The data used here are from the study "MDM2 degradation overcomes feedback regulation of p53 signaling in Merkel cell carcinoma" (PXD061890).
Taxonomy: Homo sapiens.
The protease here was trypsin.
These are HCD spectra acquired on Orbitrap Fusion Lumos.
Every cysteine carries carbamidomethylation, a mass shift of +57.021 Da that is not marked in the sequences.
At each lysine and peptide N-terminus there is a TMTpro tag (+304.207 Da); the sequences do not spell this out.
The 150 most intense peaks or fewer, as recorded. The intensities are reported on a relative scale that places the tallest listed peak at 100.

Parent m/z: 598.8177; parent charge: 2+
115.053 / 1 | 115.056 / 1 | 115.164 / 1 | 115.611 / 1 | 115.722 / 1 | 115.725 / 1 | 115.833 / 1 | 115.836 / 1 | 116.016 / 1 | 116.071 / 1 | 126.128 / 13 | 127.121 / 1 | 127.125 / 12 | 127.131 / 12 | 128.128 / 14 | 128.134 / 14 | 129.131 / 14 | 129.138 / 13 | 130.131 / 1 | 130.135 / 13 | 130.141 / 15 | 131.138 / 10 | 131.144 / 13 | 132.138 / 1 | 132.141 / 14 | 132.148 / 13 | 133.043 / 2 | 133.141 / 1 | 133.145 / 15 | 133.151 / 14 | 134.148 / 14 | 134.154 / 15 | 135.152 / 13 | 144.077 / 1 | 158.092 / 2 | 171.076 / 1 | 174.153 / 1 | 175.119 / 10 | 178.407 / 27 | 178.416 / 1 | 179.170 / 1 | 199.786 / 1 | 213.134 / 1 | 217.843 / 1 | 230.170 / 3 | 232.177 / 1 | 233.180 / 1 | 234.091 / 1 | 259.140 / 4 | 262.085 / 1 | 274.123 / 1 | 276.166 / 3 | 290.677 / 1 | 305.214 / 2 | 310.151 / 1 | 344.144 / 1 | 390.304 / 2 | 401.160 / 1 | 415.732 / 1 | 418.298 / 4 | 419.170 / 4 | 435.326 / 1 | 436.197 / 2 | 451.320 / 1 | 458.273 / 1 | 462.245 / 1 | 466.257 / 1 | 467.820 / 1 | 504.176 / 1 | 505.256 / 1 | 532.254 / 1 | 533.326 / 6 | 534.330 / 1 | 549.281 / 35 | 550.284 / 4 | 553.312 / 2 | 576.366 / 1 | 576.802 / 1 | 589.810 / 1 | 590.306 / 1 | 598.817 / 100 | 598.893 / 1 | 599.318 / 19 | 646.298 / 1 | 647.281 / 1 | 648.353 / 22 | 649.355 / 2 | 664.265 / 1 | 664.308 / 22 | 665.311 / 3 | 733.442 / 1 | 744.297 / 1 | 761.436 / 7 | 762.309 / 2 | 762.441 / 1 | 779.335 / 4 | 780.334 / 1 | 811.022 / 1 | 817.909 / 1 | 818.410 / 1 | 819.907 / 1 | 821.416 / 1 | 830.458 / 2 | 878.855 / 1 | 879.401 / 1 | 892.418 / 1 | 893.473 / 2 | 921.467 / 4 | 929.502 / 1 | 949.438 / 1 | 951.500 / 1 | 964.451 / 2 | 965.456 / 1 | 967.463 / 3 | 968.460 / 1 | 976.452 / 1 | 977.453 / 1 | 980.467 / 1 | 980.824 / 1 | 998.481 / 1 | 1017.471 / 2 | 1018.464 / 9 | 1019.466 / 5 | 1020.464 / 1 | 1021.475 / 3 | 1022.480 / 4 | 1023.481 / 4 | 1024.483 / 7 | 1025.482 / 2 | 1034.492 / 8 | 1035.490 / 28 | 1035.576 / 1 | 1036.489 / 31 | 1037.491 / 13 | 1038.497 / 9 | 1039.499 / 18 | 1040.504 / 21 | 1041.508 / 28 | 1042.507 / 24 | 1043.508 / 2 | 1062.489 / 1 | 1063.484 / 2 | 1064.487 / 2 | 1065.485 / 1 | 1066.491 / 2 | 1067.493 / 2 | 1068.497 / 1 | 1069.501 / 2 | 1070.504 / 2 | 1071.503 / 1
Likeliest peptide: LDDLCTR
Assignment confidence: very high
Chemical formula: C43[13C]7H86N12[15N]2O17S; Monoisotopic mass: 1195.6192 Da; Precursor error: +1.4 ppm; Backbone bonds with an ion: 6 of 6; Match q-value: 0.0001; Protein: Ankyrin repeat domain-containing protein 54 (ANKRD54, Q6NXT1); Position in protein: 261-267; Protein's organism: Homo sapiens; Residues whose order the peaks leave open: none
Interpreted peaks: 126.13 -> tag reporter; 127.12 -> tag reporter; 127.13 -> tag reporter; 127.13 -> tag reporter; 128.13 -> tag reporter; 128.13 -> tag reporter; 129.13 -> tag reporter; 129.14 -> tag reporter; 130.13 -> tag reporter; 130.14 -> tag reporter; 130.14 -> tag reporter; 131.14 -> tag reporter; 131.14 -> tag reporter; 132.14 -> tag reporter; 132.14 -> tag reporter; 132.15 -> tag reporter; 133.04 -> Imm-C(cam); 133.14 -> tag reporter; 133.15 -> tag reporter; 133.15 -> tag reporter; 134.15 -> tag reporter; 134.15 -> tag reporter; 135.15 -> tag reporter; 158.09 -> y1-NH3; 175.12 -> y1; 259.14 -> y2-NH3; 276.17 -> y2; 305.21 -> intact tag; 344.14 -> DDL internal; 390.30 -> a1; 418.30 -> b1; 419.17 -> y3-NH3; 436.20 -> y3; 504.18 -> DDLC internal; 532.25 -> y4-NH3; 533.33 -> b2; 534.33 -> b2 M+1; 549.28 -> y4; 550.28 -> y4 M+1; 589.81 -> precursor-H2O++; 598.82 -> precursor++; 599.32 -> precursor++ M+1; 646.30 -> y5-H2O; 647.28 -> y5-NH3; 648.35 -> b3; 649.36 -> b3 M+1; 664.31 -> y5; 665.31 -> y5 M+1; 733.44 -> a4; 761.44 -> b4; 762.31 -> y6-NH3; 762.44 -> b4 M+1; 779.34 -> y6; 780.33 -> y6 M+1; 893.47 -> a5; 921.47 -> b5